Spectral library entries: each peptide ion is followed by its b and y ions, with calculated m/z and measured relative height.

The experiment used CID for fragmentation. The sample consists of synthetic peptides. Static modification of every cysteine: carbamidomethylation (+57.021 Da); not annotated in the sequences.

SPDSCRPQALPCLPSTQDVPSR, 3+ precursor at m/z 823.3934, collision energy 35
262.151   1 <y2>
287.153   1 <y5^2+>
300.119   3 <b3>
351.182   2 <y6^2+>
352.145   1 <b6^2+>
359.204   13 <y3>
387.151   3 <b4>
445.222   1 <y8^2+>
458.272   12 <y4>
464.701   5 <b8^2+>
493.749   23 <y9^2+>
500.219   5 <b9^2+>
550.291   5 <y10^2+>
556.761   23 <b10^2+>
573.299   10 <y5>
605.288   6 <b11^2+>
630.306   3 <y11^2+>
678.832   100 <y12^2+>
685.303   18 <b12^2+>
701.358   15 <y6>
703.283   13 <b6>
735.375   13 <y13^2+>
741.845   98 <b13^2+>
770.893   5 <y14^2+>
790.371   27 <b14^2+>
800.336   3 <b7>
802.405   2 <y7>
833.887   3 <b15^2+>
883.449   6 <y16^2+>
884.411   6 <b16^2+>
889.437   7 <y8>
928.394   6 <b8>
948.441   7 <b17^2+>
961.499   13 <y17^2+>
986.490   85 <y9>
999.431   8 <b9>
1005.954   25 <b18^2+>
1041.515   10 <y18^2+>
1055.488   44 <b19^2+>
1085.031   8 <y19^2+>
1099.574   9 <y10>
1104.015   3 <b20^2+>
1112.515   61 <b10>
1142.544   8 <y20^2+>
1147.531   4 <b21^2+>
1209.568   1 <b11>
1259.605   5 <y11>
1356.658   37 <y12>
1369.599   3 <b12>
1469.742   3 <y13>
1482.683   12 <b13>
1666.768   1 <b15>

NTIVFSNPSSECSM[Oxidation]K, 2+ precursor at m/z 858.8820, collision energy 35
294.148   1 <y2>
329.182   12 <b3>
381.180   4 <y3>
422.662   1 <y7^2+>
428.250   13 <b4>
471.189   1 <y8^2+>
528.210   1 <y9^2+>
541.211   10 <y4>
571.726   1 <y10^2+>
575.319   7 <b5>
645.260   9 <y11^2+>
662.351   6 <b6>
670.253   6 <y5>
694.795   6 <y12^2+>
751.337   15 <y13^2+>
757.286   9 <y6>
776.394   12 <b7>
801.861   3 <y14^2+>
844.318   5 <y7>
873.446   1 <b8>
941.370   100 <y8>
960.479   3 <b9>
1047.510   1 <b10>
1055.413   35 <y9>
1142.445   43 <y10>
1176.553   4 <b11>
1289.514   58 <y11>
1336.584   3 <b12>
1388.582   29 <y12>
1423.616   1 <b13>
1501.666   2 <y13>
1570.651   2 <b14>
1602.714   1 <y14>

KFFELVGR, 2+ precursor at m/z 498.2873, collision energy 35
175.119   2 <y1>
232.140   6 <y2>
276.171   8 <b2>
331.209   9 <y3>
333.186   1 <b5^2+>
360.706   1 <y6^2+>
382.721   1 <b6^2+>
423.239   3 <b3>
434.240   1 <y7^2+>
444.293   14 <y4>
552.282   4 <b4>
573.336   17 <y5>
665.366   4 <b5>
720.404   78 <y6>
764.434   4 <b6>
821.456   1 <b7>
867.472   100 <y7>

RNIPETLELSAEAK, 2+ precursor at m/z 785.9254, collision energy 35
271.151   5 <b2>
347.193   6 <y3>
374.198   2 <y7^2+>
384.235   34 <b3>
412.735   5 <b7^2+>
418.230   9 <y4>
477.256   19 <b8^2+>
481.264   4 <y9^2+>
481.288   4 <b4>
505.262   20 <y5>
533.798   11 <b9^2+>
577.314   14 <b10^2+>
594.311   5 <y11^2+>
610.331   23 <b5>
612.833   5 <b11^2+>
618.346   34 <y6>
650.853   7 <y12^2+>
677.354   10 <b12^2+>
711.378   18 <b6>
712.873   10 <b13^2+>
747.388   22 <y7>
824.462   34 <b7>
860.472   5 <y8>
953.505   79 <b8>
961.520   20 <y9>
1066.589   53 <b9>
1090.563   1 <y10>
1153.621   28 <b10>
1187.615   29 <y11>
1224.658   32 <b11>
1300.699   7 <y12>
1353.701   100 <b12>
1414.742   11 <y13>
1424.738   48 <b13>